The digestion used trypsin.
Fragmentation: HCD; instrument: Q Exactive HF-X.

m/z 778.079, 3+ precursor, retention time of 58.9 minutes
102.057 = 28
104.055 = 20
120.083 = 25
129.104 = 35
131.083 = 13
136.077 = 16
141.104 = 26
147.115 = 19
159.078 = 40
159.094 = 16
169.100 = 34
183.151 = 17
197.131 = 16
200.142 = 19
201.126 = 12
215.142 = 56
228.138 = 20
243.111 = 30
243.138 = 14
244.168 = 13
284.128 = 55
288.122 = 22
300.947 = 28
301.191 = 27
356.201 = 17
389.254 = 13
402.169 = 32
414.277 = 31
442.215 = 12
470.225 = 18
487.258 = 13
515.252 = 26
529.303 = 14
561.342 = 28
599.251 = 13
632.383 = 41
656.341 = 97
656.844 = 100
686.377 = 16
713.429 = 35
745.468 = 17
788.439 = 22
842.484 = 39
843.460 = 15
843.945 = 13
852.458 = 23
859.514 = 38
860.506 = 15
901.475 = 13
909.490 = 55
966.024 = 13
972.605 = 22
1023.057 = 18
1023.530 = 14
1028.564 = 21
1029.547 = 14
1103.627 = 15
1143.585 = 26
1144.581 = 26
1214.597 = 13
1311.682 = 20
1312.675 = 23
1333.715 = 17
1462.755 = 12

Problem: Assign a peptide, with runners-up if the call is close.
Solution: TGENINQLETEMLNLATANKK (confidence 99%)

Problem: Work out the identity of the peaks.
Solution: {"147.115": "y1 +K", "389.254": "y3 +NK", "561.342": "y5 +TA", "632.383": "y6 +A", "745.468": "y7 +L", "859.514": "y8 +N", "972.605": "y9 +L", "1103.627": "y10 +M", "1333.715": "y12 +TE", "1462.755": "y13 +E", "788.439": "y14^2 +L", "852.458": "y15^2 +Q", "909.490": "y16^2 +N", "966.024": "y17^2 +I", "1023.057": "y18^2 +N", "159.078": "b2 +TG", "288.122": "b3 +E", "402.169": "b4 +N", "515.252": "b5 +I", "129.104": "y1-18", "842.484": "y8-17", "843.460": "y15-18^2", "843.945": "y15-17^2", "131.083": "a2", "487.258": "a5", "102.057": "immonium E", "104.055": "immonium M"}

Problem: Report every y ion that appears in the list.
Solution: y1, y3, y5, y6, y7, y8, y9, y10, y12, y13, y14, y15, y16, y17 and y18.

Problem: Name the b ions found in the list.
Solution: b2, b3, b4 and b5.

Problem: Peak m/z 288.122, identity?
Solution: That's b3 at m/z 288.122, in other words the first 3 residues (TGE), charge 1+.